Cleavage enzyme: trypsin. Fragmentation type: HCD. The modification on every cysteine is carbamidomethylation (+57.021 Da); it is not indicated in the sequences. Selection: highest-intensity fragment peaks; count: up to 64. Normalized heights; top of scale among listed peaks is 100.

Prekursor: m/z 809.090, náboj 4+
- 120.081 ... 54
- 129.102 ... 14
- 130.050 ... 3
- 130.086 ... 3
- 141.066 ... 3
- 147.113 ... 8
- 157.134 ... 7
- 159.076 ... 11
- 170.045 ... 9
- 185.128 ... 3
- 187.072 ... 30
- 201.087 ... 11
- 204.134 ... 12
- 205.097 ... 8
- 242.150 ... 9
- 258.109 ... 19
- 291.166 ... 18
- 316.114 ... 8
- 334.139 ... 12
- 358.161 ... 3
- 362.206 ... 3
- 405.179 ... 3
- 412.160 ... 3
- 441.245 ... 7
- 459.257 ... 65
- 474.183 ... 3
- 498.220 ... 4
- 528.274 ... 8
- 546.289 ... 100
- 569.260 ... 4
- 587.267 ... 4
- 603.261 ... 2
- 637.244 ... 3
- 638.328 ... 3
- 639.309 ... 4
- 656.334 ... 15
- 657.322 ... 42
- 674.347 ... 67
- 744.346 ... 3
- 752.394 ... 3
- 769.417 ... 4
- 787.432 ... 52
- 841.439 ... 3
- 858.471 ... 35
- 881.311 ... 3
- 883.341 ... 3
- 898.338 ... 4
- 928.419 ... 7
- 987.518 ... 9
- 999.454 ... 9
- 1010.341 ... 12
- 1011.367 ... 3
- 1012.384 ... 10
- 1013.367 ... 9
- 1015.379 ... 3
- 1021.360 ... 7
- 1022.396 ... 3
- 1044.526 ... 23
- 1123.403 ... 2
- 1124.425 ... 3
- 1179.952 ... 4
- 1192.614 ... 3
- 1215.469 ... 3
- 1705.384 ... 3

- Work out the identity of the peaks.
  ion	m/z
imm(F)	120.081
y1-H2O	129.102
y1-NH3	130.086
int(AS-H2O)	141.066
y1	147.113
int(AL-CO)	157.134
int(AS)	159.076
int(AL)	185.128
int(GE)	187.072
int(EA)	201.087
y2	204.134
int(FG)	205.097
int(LQ)	242.150
int(GEA)	258.109
y3	291.166
int(DEA)	316.114
int(FGE)	334.139
y4	362.206
int(EAFG)	405.179
y5-H2O	441.245
y5	459.257
y6-H2O	528.274
y6	546.289
b5	637.244
y7-H2O	656.334
y7-NH3	657.322
y7	674.347
y8-H2O	769.417
y8	787.432
y9-NH3	841.439
y9	858.471
b7	881.311
y10	987.518
b8	1010.341
b17-NH3++	1013.367
y11	1044.526

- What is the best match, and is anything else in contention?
  (pyro)-QWDHSEDEKETDEDDEAFGEALQSPASGK
Confidence: 0.99

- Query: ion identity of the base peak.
  At m/z 546.289 the ion is y6, which denotes the last 6 residues (SPASGK), charge 1+.

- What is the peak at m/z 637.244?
  m/z 637.244: b5, the first 5 residues (QWDHS), charge 1+.

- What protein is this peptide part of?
  Outer dynein arm-docking complex subunit 4 (ODAD4, Q96NG3), residues 538 to 566.

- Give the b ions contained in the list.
  b5, b7 and b8.